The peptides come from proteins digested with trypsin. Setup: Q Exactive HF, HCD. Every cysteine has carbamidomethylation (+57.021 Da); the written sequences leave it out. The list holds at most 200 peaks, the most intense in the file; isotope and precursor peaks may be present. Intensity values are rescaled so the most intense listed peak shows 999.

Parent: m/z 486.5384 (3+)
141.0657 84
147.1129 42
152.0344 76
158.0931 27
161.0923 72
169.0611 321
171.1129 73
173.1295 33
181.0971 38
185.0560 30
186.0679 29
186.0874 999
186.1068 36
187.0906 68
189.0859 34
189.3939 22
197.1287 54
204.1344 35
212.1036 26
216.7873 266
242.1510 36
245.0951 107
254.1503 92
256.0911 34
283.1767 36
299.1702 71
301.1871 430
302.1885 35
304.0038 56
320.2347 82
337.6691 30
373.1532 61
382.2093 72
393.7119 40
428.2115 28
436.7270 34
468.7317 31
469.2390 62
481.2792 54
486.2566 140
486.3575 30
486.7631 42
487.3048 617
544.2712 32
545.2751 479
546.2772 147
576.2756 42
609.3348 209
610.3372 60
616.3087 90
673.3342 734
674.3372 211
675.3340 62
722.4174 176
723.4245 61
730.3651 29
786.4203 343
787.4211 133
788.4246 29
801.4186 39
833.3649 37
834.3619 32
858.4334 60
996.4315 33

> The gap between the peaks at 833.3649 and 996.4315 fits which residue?
The peaks are 163.0666 apart, matching tyrosine (Y) with residue mass 163.0633.

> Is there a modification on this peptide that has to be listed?
No, none.

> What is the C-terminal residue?
Lysine [K].

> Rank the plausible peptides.
1) TSDSAYCPHYEK (prob. 99%)

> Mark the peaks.
673.33 y5 | 674.34 y5 isotope | 161.09 a2 | 576.28 y4 | 147.11 y1 | 833.36 y6 | 189.09 b2 | 996.43 y7 | 834.36 y6 isotope
Further peaks fit a co-eluting peptide: GQIGAPM[Oxidation]PGK/2 at m/z 486.25, with 186.09 b2 | 204.13 y2 | 299.17 b3 | 301.19 y3 | 545.28 y5 | 786.42 y8